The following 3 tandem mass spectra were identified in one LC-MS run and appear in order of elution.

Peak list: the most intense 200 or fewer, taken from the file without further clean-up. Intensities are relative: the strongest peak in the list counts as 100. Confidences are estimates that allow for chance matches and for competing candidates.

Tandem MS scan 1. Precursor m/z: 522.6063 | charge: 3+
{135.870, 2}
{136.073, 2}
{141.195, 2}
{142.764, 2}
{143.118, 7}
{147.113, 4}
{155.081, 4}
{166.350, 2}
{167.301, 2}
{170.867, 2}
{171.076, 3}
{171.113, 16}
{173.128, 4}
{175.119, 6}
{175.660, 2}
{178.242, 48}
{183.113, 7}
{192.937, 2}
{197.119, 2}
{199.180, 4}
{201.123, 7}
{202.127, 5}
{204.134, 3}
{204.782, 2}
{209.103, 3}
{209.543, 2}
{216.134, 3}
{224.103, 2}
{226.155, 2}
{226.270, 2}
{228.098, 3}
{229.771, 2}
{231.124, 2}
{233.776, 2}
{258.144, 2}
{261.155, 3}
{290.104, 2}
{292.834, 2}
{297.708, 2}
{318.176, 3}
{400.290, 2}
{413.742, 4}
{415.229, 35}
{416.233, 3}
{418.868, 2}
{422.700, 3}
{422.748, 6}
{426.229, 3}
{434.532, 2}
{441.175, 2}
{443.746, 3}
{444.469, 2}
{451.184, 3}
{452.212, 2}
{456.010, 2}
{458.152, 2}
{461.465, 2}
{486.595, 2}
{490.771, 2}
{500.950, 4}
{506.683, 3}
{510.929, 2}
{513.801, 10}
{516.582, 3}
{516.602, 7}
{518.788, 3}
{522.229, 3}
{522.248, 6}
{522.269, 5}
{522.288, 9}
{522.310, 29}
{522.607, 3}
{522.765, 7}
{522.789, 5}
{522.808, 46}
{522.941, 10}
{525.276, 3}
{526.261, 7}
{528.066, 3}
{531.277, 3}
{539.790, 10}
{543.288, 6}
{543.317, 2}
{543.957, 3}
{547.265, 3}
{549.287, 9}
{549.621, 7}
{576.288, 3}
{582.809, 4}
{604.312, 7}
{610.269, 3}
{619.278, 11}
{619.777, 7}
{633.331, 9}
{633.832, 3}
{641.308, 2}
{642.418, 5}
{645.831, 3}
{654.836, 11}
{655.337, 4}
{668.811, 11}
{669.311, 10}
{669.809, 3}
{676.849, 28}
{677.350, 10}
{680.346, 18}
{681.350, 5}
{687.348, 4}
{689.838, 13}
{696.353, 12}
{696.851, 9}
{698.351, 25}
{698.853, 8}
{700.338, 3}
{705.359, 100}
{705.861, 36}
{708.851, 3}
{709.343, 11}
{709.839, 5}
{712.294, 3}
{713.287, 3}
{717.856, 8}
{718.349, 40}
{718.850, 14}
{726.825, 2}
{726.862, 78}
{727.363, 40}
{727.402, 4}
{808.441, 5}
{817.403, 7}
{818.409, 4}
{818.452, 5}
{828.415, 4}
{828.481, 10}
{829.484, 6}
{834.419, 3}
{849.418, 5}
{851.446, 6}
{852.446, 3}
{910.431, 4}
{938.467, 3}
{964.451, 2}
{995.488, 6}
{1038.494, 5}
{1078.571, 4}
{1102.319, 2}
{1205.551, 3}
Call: IGSTENLK[Carbamyl]HQPGGGK
Confidence in the match: 90%
Not ruled out: none close
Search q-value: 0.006
Annotation:
143.118,a2+
147.113,y1+
155.081,internal-PG
171.113,b2+
204.134,y2+
258.144,b3+
261.155,y3+
318.176,y4+
415.229,y5+
416.233,y5+ M+1
426.229,y8++
516.602,precursor-H2O+++
522.607,precursor+++
526.261,y6-NH3+
531.277,y10-NH3++
539.790,y10++
543.288,y6+
576.288,b10++
604.312,y11++
645.831,y12-H2O++
654.836,y12++
655.337,y12++ M+1
680.346,y7+
681.350,y7+ M+1
689.838,y13-NH3++
698.351,y13++
698.853,y13++ M+1
717.856,y14-H2O++
718.349,y14-NH3++
718.850,y14-NH3++ M+1
726.862,y14++
727.363,y14++ M+1
834.419,y8-NH3+
851.446,y8+
852.446,y8+ M+1
1078.571,y10+

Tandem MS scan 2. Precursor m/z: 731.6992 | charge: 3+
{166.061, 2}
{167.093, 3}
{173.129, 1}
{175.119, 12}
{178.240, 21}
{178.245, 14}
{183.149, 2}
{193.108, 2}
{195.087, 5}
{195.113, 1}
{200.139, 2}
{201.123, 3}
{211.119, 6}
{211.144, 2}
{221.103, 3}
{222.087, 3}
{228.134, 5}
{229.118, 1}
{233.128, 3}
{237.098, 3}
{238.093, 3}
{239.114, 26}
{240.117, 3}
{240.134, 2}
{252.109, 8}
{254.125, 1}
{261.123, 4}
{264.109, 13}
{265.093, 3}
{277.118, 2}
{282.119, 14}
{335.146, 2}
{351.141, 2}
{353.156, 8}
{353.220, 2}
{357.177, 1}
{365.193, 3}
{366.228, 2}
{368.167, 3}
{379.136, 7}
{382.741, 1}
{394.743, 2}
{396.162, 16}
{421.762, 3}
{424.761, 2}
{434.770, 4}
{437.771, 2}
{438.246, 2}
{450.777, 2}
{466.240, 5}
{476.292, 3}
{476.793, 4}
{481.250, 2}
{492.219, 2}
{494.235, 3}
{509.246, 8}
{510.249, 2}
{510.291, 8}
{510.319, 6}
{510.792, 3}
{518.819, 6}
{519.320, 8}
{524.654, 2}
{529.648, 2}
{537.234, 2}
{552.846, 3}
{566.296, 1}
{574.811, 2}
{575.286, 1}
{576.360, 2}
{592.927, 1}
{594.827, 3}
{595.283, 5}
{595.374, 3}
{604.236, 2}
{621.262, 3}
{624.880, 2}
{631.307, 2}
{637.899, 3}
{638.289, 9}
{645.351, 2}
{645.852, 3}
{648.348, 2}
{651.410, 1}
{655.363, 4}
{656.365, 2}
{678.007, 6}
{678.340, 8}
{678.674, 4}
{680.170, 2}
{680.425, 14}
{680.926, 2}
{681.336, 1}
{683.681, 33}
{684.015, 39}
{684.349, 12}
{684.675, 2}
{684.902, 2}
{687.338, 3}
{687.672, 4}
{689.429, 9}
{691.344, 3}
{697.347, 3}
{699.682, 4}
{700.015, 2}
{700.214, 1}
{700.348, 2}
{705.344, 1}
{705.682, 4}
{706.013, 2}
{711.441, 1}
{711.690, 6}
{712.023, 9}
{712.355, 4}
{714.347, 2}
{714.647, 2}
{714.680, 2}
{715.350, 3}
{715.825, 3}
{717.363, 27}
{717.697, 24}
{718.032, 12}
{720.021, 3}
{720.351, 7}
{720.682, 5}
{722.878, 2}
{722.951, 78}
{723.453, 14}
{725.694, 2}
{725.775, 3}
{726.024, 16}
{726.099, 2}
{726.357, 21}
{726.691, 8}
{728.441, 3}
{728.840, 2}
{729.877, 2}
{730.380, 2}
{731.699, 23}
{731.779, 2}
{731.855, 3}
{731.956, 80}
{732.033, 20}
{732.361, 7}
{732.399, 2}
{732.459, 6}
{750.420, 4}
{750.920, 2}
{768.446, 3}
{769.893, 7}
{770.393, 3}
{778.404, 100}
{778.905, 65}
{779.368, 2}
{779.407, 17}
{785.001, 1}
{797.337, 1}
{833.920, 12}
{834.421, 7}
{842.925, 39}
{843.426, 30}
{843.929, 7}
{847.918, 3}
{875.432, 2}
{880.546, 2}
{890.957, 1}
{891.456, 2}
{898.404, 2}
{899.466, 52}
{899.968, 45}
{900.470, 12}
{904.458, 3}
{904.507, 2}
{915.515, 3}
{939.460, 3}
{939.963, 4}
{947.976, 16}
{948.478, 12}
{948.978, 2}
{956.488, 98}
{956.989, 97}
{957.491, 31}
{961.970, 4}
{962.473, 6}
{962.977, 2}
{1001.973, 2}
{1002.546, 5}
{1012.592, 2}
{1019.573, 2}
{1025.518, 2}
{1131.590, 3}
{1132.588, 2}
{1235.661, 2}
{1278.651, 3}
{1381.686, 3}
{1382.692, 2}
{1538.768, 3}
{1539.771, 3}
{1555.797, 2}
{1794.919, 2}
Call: [Carbamyl]-THNLEPYFESFINNLRR
Confidence in the match: 85%
Not ruled out: something unlisted 15%
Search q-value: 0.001
Annotation:
175.119,y1+
200.139,internal-NL-CO
228.134,internal-NL
233.128,internal-PY-CO
252.109,internal-HN
254.125,a2+
261.123,internal-PY
264.109,b2-H2O+
277.118,internal-FE
282.119,b2+
357.177,internal-NLE
365.193,internal-HNL
379.136,b3-NH3+
396.162,b3+
481.250,a4+
492.219,b4-NH3+
494.235,internal-HNLE
509.246,b4+
510.249,b4+ M+1
510.291,y8++
510.792,y8++ M+1
537.234,internal-EPYF
566.296,y9-NH3++
574.811,y9++
621.262,b5-NH3+
638.289,b5+
648.348,y10++
655.363,y5-NH3+
656.365,y5-NH3+ M+1
683.681,y16+++
684.015,y16+++ M+1
684.349,y16+++ M+2
725.694,precursor-H2O+++
726.024,precursor-NH3+++
726.357,precursor-NH3+++ M+1
726.691,precursor-NH3+++ M+2
729.877,y11++
730.380,y11++ M+1
731.699,precursor+++
768.446,y6-NH3+
769.893,y12-NH3++
770.393,y12-NH3++ M+1
778.404,y12++
778.905,y12++ M+1
779.407,y12++ M+2
833.920,y13-H2O++
834.421,y13-H2O++ M+1
842.925,y13++
843.426,y13++ M+1
843.929,y13++ M+2
890.957,y14-NH3++
891.456,y14-NH3++ M+1
898.404,b7+
899.466,y14++
899.968,y14++ M+1
900.470,y14++ M+2
915.515,y7-NH3+
947.976,y15-NH3++
948.478,y15-NH3++ M+1
948.978,y15-NH3++ M+2
956.488,y15++
956.989,y15++ M+1
957.491,y15++ M+2
1002.546,y8-NH3+
1019.573,y8+
1131.590,y9-NH3+
1132.588,y9-NH3+ M+1
1278.651,y10-NH3+
1538.768,y12-NH3+
1539.771,y12-NH3+ M+1
1555.797,y12+

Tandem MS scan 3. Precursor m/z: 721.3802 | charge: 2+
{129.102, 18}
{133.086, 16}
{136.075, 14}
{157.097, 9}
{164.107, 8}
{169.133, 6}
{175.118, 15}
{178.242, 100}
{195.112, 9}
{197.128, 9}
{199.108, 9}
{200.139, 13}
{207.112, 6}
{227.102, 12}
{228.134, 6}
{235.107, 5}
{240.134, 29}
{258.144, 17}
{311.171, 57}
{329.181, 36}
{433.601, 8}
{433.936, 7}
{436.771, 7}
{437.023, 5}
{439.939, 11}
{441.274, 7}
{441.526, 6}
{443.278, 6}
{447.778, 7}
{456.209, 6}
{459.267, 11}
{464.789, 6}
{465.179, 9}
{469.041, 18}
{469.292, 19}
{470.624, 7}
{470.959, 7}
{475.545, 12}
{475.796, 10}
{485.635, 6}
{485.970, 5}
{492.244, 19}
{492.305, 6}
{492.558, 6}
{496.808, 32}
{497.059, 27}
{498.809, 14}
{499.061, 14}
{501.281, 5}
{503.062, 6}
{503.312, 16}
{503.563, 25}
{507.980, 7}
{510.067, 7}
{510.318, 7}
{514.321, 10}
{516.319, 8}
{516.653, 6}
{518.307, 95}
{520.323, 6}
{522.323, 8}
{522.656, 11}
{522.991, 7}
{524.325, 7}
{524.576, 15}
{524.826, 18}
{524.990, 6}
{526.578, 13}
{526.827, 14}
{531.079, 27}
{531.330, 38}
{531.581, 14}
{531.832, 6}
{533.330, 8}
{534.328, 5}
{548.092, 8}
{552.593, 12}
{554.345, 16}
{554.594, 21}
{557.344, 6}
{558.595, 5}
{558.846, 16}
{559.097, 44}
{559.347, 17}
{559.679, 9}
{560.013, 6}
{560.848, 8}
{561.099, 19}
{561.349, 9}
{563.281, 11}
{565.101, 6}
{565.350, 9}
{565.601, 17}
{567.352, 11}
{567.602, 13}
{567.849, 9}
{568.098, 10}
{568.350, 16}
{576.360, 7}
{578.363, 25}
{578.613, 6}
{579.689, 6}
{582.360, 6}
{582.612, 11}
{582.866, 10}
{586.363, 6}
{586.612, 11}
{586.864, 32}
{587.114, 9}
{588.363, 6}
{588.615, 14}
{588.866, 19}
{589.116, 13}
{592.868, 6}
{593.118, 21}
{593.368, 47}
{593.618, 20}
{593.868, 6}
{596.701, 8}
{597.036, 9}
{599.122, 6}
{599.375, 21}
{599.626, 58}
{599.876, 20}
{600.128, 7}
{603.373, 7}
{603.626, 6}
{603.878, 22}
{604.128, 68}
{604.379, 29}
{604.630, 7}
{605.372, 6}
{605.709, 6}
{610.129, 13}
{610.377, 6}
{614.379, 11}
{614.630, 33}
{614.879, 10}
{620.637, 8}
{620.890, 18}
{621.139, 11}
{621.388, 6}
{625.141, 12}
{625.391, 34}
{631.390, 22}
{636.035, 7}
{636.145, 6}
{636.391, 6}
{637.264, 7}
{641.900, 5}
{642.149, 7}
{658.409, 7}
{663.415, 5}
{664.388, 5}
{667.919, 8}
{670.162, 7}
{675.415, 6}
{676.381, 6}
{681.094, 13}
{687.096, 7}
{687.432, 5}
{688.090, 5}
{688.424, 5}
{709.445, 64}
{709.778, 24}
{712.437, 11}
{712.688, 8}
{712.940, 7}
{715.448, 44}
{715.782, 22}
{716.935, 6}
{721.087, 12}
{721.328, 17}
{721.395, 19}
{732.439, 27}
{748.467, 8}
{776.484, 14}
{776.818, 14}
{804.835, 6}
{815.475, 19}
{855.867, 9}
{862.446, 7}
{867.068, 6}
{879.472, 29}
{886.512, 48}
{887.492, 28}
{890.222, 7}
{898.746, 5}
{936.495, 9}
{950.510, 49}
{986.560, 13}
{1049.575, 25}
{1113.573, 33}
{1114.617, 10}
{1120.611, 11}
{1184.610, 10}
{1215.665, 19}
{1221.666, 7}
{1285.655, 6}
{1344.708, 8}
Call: [Carbamyl]-LTAYAM[Oxidation]TIPFVR
Confidence in the match: 90%
Not ruled out: none close
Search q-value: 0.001
Annotation:
129.102,a1+
136.075,imm Y
157.097,b1+
175.118,y1+
240.134,b2-H2O+
258.144,b2+
311.171,b3-H2O+
329.181,b3+
492.244,b4+
501.281,y4-NH3+
518.307,y4+
563.281,b5+
631.390,y5+
732.439,y6+
815.475,y7-CH4SO+
862.446,y7-NH3+
879.472,y7+
886.512,y8-CH4SO+
950.510,y8+
1049.575,y9-CH4SO+
1113.573,y9+
1120.611,y10-CH4SO+
1184.610,y10+
1221.666,y11-CH4SO+
1285.655,y11+

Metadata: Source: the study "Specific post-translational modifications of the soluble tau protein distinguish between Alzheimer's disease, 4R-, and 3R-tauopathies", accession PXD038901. Organism: Homo sapiens. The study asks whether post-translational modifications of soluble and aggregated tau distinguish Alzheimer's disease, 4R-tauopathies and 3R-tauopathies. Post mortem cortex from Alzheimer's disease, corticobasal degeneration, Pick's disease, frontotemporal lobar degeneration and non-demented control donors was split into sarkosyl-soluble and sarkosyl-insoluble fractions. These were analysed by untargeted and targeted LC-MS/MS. Experimental condition: material: post mortem brain cortex. Protease: trypsin. These are HCD spectra acquired on Orbitrap Fusion Lumos.